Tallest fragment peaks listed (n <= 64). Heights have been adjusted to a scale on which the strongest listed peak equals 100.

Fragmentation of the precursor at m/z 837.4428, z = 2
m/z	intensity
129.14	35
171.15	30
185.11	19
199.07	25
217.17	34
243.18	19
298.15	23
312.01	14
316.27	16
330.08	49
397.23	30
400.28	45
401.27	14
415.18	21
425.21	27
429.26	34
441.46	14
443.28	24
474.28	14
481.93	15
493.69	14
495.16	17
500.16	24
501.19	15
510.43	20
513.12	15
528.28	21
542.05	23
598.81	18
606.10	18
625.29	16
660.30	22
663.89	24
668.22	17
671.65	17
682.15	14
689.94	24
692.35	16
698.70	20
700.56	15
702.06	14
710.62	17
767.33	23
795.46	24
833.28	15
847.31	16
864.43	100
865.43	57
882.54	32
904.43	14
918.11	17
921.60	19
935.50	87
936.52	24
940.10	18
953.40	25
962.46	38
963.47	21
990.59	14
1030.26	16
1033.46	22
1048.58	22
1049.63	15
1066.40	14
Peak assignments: 400.28 [y(3)+], 865.43 [y(7)+], 962.46 [y(8)+], 481.93 [y(8)++], 1033.46 [y(9)+], 199.07 [b(2)+], 415.18 [b(4)+], 528.28 [b(5)+], 767.33 [y(7)-H3PO4+], 864.43 [y(8)-H3PO4+], 935.50 [y(9)-H3PO4+], 1048.58 [y(10)-H3PO4+], 397.23 [b(4)-H2O+], 510.43 [b(5)-H2O+], 171.15 [a(2)+], 401.27 [y(3)+ iso1], 936.52 [y(9)-H3PO4+ iso1], 963.47 [y(8)+ iso1], 1049.63 [y(10)-H3PO4+ iso1]
Peptide candidates:
- VVSELIAPANLS[+79.9663]PQR, very strong
Modified residues: phosphorylation on S12
Molecular formula: C70H121N20O25P
Theoretical neutral mass: 1672.8549 Da
Backbone bonds with an ion: 7 of 14
Order taken from the database: S3-E4, A9-S12, P13-R15

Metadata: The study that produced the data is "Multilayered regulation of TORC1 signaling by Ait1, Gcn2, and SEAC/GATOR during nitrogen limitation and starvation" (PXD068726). The sample derives from Saccharomyces cerevisiae. Peptides were produced with trypsin as the protease. Run on Orbitrap Fusion Lumos. Low-resolution MS/MS; allow 0.5 m/z on fragment masses.